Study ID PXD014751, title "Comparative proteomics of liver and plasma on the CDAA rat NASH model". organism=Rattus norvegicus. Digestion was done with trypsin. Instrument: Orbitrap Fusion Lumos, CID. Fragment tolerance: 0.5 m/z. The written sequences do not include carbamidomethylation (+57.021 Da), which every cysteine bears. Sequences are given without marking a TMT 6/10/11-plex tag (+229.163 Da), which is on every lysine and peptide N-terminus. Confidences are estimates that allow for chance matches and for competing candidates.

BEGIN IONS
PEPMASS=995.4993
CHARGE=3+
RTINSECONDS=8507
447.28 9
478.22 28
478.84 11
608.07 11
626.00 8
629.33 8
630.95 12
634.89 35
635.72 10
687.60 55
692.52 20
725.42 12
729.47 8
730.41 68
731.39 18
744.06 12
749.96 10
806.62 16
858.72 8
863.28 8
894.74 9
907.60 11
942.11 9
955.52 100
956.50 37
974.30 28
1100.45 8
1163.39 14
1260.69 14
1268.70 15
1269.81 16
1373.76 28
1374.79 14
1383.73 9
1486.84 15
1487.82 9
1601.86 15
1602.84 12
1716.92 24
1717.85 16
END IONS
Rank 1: ELEQQM[Oxidation]QQILDDPSEPQPGEAK
Estimated confidence: 0.90
Next best: -
Chemical formula: C121[13C]8H208N30[15N]2O46S; Mass error: -3.0 ppm; Matched intensity: 82%; Cleavages seen: 10 of 21; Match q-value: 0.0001; Source protein: Carnitine O-palmitoyltransferase 1, liver isoform (Cpt1a, P32198); Taxon: Rattus norvegicus; Residues the ladder does not order: E1-Q4, Q5-Q8, S14-E15, P16-Q17, P18-E20, A21-K22
Peaks accounted for:
447.28: y2
730.41: y5
955.52: y7
1268.70: y10
634.89: y10++
1383.73: y11
692.52: y11++
749.96: y12++
806.62: y13++
863.28: y14++
729.47: b4
1260.69: b8
630.95: b8++
1373.76: b9
687.60: b9++
1486.84: b10
744.06: b10++
1601.86: b11
1716.92: b12
907.60: b13++
1269.81: b20++
626.00: y10-H2O++
942.11: b14-H2O++
858.72: y6 or b12++
731.39: y5 isotope
956.50: y7 isotope
1374.79: b9 isotope
1487.82: b10 isotope
1602.84: b11 isotope
1717.85: b12 isotope